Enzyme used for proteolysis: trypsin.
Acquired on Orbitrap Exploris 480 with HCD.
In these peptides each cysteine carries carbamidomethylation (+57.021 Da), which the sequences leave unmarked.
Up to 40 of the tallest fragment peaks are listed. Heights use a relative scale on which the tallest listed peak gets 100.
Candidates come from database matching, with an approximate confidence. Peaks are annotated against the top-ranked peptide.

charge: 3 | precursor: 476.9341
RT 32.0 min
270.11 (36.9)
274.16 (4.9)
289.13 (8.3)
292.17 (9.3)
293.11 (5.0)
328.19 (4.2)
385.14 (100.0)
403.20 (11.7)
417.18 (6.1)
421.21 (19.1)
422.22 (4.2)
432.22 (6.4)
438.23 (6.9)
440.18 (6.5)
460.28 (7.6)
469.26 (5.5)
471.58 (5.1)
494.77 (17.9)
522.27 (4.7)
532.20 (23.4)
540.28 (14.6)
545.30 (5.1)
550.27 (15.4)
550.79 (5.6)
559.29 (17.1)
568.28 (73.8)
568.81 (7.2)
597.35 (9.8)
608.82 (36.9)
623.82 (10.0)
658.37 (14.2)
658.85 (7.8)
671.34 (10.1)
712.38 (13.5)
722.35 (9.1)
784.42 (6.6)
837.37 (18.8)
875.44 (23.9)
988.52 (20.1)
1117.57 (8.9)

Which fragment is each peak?
469.26  y3 +FFR
597.35  y4 +K
712.38  y5 +D
875.44  y6 +Y
438.23  y6(2+)
988.52  y7 +L
494.77  y7(2+)
1117.57  y8 +E
559.29  y8(2+)
608.82  y9(2+) +V
658.37  y10(2+) +V
550.27  y8-18(2+)
545.30  b9-18(2+)
328.19  int VVE

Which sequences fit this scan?
#1 IVVELYDKFFR - near certain, 99%